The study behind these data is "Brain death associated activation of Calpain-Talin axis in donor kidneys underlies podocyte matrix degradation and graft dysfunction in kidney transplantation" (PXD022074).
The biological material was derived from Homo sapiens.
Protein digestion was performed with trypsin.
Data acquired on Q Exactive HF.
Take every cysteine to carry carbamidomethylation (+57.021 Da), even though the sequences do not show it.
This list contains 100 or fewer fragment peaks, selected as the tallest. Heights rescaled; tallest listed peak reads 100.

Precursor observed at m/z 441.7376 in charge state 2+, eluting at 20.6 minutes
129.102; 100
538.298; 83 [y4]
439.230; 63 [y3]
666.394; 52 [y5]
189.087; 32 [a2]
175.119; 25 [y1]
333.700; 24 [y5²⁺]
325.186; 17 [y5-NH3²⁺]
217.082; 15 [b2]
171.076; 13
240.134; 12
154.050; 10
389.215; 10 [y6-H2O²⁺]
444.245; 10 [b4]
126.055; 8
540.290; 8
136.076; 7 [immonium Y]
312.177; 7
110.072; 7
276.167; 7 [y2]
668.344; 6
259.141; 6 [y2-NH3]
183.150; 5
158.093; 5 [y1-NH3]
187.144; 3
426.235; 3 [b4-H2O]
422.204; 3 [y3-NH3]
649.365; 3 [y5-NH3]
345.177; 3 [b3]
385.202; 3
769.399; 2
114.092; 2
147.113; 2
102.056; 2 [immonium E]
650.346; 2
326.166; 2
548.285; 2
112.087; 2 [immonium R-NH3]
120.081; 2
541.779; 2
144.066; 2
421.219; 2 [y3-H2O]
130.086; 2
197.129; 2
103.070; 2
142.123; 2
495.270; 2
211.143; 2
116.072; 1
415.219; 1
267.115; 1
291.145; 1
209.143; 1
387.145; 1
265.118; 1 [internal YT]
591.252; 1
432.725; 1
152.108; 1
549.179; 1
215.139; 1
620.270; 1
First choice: SEKVYTR (0.99)
Mods: none | Precursor mass error: -0.0 ppm | Intensity explained: 62% | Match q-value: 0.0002 | From protein: Flotillin-1 (FLOT1, O75955) | Order taken from the database: S1-E2